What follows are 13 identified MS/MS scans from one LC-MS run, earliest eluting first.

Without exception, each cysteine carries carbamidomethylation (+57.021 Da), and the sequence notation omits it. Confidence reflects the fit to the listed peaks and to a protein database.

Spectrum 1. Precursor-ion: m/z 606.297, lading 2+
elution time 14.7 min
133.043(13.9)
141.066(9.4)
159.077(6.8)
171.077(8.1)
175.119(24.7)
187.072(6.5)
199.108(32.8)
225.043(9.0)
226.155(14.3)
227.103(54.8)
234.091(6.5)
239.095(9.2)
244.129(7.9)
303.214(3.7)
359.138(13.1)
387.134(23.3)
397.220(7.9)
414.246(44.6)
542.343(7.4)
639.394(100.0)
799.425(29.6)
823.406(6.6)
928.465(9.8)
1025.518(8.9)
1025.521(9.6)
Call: ADPECPKPAAR (confident, 99%)
From protein: Complement C3 (C3, A0A9L0RG95)
Annotation:
133.04,imm. C(cam)
159.08,a2
175.12,y1
187.07,b2
199.11,internal-PE-28
226.16,internal-PK
227.10,internal-PE
387.13,internal-PEC
397.22,y4-17
414.25,y4
542.34,y5
639.39,y6
799.43,y7
928.47,y8
1025.52,y9

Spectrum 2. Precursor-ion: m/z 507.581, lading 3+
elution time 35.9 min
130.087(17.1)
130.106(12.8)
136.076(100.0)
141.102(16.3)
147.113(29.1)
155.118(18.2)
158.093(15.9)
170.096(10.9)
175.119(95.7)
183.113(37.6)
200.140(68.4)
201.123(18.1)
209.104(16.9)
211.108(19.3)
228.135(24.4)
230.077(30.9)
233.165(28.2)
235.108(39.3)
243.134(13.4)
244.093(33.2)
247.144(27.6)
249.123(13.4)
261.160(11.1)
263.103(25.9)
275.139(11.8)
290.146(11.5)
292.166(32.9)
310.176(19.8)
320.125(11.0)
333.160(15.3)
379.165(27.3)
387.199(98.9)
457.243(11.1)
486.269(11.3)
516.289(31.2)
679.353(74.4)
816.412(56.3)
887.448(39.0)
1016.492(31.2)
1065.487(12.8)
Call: AGDFLEAHYNNLR at M+1 (fairly confident, 90%)
Annotation:
136.08,imm. Y
158.09,y1-17
175.12,y1
244.09,b3
320.13,internal-GDF
516.29,y4
679.35,y5
816.41,y6
887.45,y7
1016.49,y8

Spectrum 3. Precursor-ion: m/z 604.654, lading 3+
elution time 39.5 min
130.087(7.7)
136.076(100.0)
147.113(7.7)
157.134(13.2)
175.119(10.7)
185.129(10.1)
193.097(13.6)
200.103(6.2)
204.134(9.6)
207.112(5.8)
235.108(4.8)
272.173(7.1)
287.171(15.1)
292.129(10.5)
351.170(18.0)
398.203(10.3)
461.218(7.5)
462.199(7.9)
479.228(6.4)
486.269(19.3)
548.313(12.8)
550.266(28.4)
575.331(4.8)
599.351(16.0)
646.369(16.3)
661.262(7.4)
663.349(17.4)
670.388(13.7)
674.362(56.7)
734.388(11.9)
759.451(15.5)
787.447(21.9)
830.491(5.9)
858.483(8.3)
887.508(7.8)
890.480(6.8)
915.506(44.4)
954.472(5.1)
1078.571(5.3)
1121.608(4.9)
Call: RPYSVAIAGYALAQM[+15.9949]GK (confident, 99%)
From protein: Complement C3 (C3, A0A9L0RG95)
Annotation:
130.09,y1-17
136.08,imm. Y
147.11,y1
157.13,internal-AI-28
185.13,internal-AI
200.10,internal-AQ
204.13,y2
207.11,internal-YA-28
235.11,internal-YA
287.17,y3-64
292.13,internal-AGY
351.17,y3
461.22,y4-18
462.20,y4-17
479.23,y4
486.27,y5-64
550.27,y5
599.35,y6-64
646.37,a6
663.35,y6
670.39,y7-64
674.36,b6
734.39,y7
759.45,a7
787.45,b7
830.49,a8
858.48,b8
887.51,a9
890.48,y9-64
915.51,b9
954.47,y9
1078.57,b10

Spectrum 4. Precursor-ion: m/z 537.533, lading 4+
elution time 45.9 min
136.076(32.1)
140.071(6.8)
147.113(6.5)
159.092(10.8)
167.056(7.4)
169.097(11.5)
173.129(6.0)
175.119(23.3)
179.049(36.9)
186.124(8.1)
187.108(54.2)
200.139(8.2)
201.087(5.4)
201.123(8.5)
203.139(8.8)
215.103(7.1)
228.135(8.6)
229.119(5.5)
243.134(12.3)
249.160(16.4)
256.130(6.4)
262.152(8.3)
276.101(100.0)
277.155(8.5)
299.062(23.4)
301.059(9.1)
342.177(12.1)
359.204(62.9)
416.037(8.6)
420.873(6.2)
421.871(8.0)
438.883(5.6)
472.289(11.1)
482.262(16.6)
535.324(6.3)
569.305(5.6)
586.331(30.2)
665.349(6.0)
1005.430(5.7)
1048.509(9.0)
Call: DVPDHKDLNLDVSINLPSR (fairly confident, 90%)
From protein: Complement C3 (C3, F7BTW7)
Annotation:
175.12,y1
187.11,a2
215.10,b2
228.14,y4-17^2+
262.15,y2
342.18,y3-17
359.20,y3
472.29,y4
569.31,y5-17
586.33,y5

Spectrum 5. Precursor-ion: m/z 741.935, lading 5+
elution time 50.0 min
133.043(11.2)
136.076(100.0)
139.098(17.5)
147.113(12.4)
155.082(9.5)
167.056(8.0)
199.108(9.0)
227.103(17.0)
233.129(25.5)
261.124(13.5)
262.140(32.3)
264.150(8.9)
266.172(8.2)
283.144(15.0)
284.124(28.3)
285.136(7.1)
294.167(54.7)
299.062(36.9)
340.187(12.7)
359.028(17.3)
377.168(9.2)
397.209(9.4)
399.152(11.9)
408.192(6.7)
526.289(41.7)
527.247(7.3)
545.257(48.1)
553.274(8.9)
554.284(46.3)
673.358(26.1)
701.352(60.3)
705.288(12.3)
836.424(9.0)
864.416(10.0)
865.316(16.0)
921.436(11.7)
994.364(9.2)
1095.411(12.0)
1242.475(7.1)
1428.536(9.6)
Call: RHPYFYGPELLFHAEEYKADFTECCPADDK (confident, 99%)
From protein: Albumin (ALB, P35747)
Annotation:
133.04,imm. C(cam)
136.08,imm. Y
147.11,y1
155.08,internal-GP
199.11,internal-PE-28
227.10,internal-PE
233.13,internal-PY-28
261.12,internal-PY
262.14,y2
266.17,a2
284.12,internal-GPE
285.14,internal-FH
294.17,b2
340.19,internal-PEL
377.17,y3
397.21,internal-GPEL
399.15,internal-PADD
408.19,internal-PYF
526.29,a4
527.25,y5-18
545.26,y5
554.28,b4
673.36,a5
701.35,b5
705.29,y6
836.42,a6
864.42,b6
865.32,y7
921.44,b7
994.36,y8
1095.41,y9
1242.48,y10
1428.54,y12

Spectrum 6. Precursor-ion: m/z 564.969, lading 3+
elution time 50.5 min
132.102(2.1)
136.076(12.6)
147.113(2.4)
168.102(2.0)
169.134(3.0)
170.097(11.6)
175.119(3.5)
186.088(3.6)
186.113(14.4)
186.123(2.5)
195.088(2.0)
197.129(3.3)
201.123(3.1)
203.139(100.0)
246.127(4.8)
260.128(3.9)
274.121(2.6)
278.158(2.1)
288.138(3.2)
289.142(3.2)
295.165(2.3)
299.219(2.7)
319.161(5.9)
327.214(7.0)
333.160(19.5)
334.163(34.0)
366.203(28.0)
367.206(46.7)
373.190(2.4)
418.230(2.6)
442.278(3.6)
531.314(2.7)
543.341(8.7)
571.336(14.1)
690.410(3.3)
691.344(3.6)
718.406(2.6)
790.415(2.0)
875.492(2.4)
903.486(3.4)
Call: RGIPFFGQVCLVDGK (fairly confident, 90%)
From protein: Alpha-2-macroglobulin (A2M, F6QAD8)
Annotation:
147.11,y1
186.12,y2-18
299.22,a3
319.16,y3
327.21,b3
418.23,y4
531.31,y5
543.34,a5
571.34,b5
690.41,a6
691.34,y6
718.41,b6
790.42,y7
875.49,a8
903.49,b8

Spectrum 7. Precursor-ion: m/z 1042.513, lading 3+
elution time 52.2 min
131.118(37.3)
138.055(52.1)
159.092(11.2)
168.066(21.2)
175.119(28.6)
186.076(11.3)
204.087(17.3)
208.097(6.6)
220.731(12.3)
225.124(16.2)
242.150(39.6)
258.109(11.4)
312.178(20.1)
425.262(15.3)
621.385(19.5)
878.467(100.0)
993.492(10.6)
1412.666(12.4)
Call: LQETATWLLSQQQADGSFQDPCPVIHR (fairly confident, 90%)
From protein: C4a anaphylatoxin (LOC100059239, A0A9L0R7H5)
Annotation:
159.09,imm. W
175.12,y1
225.12,b2-17
242.15,b2
258.11,internal-QE
312.18,y2
425.26,y3
621.39,y5
878.47,y7
993.49,y8
1412.67,y12

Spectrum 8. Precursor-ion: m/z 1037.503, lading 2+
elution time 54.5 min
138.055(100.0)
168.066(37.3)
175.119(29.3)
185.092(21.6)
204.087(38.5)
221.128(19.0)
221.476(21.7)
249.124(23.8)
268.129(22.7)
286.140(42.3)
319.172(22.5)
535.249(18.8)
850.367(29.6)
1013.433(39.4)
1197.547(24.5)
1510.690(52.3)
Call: TTTFLGQQALYWESEGSR (fairly confident, 90%)
From protein: ADAM metallopeptidase with thrombospondin type 1 motif 13 (ADAMTS13, A0A9L0SAN3)
Annotation:
175.12,y1
185.09,b2-18
221.13,internal-TF-28
249.12,internal-TF
286.14,b3-18
319.17,y3
535.25,y5
850.37,y7
1013.43,y8
1197.55,y10
1510.69,y13

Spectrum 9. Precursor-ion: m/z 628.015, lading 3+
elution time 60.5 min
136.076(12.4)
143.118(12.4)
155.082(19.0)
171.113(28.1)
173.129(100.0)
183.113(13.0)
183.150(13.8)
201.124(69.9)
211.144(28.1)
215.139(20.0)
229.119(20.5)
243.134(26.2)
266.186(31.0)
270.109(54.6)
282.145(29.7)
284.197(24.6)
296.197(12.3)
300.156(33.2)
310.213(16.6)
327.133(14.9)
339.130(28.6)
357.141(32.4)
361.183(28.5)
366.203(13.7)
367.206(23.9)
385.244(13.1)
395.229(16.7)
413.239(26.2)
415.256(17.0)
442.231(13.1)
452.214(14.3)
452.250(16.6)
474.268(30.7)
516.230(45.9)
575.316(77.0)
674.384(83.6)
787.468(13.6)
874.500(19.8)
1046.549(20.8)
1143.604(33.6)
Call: EVALGVGIPGDSIVTLADR (confident, 99%)
From protein: Protein AMBP (AMBP, A0A5F5PEG5)
Annotation:
143.12,internal-VA-28
155.08,internal-PG
171.11,internal-VA
183.15,internal-IP-28
201.12,a2
211.14,internal-IP
215.14,internal-TL
229.12,b2
270.11,internal-PGD
282.15,b3-18
284.20,internal-VAL
300.16,b3
357.14,internal-PGDS
361.18,y3
385.24,a4
395.23,b4-18
413.24,b4
452.25,b5-18
474.27,y4
575.32,y5
674.38,y6
787.47,y7
874.50,y8
1046.55,y10
1143.60,y11

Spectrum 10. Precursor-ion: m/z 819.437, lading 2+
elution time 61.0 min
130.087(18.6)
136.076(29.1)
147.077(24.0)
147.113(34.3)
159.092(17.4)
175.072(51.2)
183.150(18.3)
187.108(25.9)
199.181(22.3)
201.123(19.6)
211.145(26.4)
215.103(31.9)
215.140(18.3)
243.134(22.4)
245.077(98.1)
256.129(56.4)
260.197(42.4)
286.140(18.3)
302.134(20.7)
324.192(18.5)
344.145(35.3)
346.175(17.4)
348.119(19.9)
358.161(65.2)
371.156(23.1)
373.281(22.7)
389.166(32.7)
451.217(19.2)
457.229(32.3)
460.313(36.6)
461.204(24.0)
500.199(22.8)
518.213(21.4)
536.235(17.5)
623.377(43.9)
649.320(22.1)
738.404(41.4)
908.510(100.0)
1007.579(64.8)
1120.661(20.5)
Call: SSVDELVGIDYSLLK (confident, 99%)
From protein: Phospholipid transfer protein (PLTP, F7CR03)
Annotation:
130.09,y1-17
136.08,imm. Y
147.08,a2
147.11,y1
175.07,b2
187.11,internal-SV
201.12,internal-SL
215.10,internal-VD
215.14,internal-EL-28
243.13,internal-EL
245.08,internal-DE
256.13,b3-18
260.20,y2
286.14,internal-GID
302.13,internal-SVD
344.15,internal-VDE
358.16,internal-DEL
371.16,b4-18
373.28,y3
389.17,b4
457.23,internal-VDEL
460.31,y4
500.20,b5-18
518.21,b5
623.38,y5
738.40,y6
908.51,y8
1007.58,y9
1120.66,y10

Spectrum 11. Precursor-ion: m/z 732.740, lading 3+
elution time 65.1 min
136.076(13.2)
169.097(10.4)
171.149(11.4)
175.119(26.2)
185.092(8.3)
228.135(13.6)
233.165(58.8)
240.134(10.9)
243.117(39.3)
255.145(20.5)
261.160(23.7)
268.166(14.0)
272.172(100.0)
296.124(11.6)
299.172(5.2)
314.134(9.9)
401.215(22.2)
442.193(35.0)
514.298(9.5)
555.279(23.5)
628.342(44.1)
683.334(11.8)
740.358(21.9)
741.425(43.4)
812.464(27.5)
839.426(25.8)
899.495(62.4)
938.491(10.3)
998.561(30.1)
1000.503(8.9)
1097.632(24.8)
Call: FLPSEQIQGVVVSAINLEPR (confident, 99%)
From protein: Cartilage intermediate layer protein (CILP, F7C2J3)
Annotation:
175.12,y1
185.09,internal-PS
228.14,internal-IN
233.17,a2
255.15,y2-17
261.16,b2
272.17,y2
296.12,internal-PSE-18
299.17,internal-IQG
314.13,internal-PSE
401.22,y3
442.19,internal-PSEQ
514.30,y4
555.28,internal-PSEQI
628.34,y5
683.33,internal-PSEQIQ
741.43,y6
812.46,y7
899.50,y8
998.56,y9
1000.50,b9
1097.63,y10

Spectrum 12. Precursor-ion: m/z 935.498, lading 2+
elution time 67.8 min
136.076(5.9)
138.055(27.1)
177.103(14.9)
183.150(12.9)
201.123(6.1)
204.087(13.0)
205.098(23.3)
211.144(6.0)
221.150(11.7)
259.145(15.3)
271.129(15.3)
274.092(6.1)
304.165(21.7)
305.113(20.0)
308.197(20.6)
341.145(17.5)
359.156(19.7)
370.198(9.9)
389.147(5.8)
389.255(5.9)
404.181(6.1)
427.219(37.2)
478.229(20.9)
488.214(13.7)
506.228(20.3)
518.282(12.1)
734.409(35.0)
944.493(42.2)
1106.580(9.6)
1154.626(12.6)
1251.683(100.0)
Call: SDVGFLPPLPTLDLEEK (fairly confident, 90%)
From protein: Afamin (AFM, F7B3I5)
Annotation:
177.10,internal-GF-28
183.15,internal-LP-28
205.10,internal-GF
211.14,internal-LP
304.17,internal-VGF
308.20,internal-LPP
341.15,b4-18
359.16,b4
427.22,internal-PTLD
478.23,a5
488.21,b5-18
506.23,b5
518.28,y4
944.49,y8
1106.58,b11-18
1154.63,y10
1251.68,y11

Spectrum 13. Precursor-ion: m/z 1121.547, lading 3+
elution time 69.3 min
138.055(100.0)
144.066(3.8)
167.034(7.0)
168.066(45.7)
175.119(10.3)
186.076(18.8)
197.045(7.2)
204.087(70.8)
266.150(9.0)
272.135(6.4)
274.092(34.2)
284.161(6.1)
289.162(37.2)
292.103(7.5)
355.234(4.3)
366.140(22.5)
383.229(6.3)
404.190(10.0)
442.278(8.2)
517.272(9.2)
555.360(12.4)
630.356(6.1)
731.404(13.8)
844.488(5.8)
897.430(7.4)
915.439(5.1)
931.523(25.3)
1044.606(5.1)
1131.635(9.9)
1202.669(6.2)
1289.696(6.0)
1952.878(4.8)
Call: VETDAQTGLPSVVLGECSDDSASISLTLLDNR (fairly confident, 90%)
Annotation:
175.12,y1
266.15,internal-PSV-18
272.14,y2-17
284.16,internal-PSV
289.16,y2
383.23,internal-PSVV
404.19,y3
517.27,y4
630.36,y5
731.40,y6
844.49,y7
897.43,b9-18
915.44,b9
931.52,y8
1044.61,y9
1131.64,y10
1202.67,y11
1289.70,y12
1952.88,y18

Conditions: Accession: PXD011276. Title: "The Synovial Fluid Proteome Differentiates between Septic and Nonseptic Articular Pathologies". Species: Equus caballus. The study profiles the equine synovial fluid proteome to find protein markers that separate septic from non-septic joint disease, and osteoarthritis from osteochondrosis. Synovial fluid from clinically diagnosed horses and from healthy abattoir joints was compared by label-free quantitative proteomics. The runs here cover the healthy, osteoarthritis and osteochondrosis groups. Conditions of this sample: material: synovial fluid; health: osteochondrosis; extract: ProteoMiner low-abundance protein enrichment, on-bead tryptic digest. Peptides were generated by digestion with trypsin. Spectra from Q Exactive.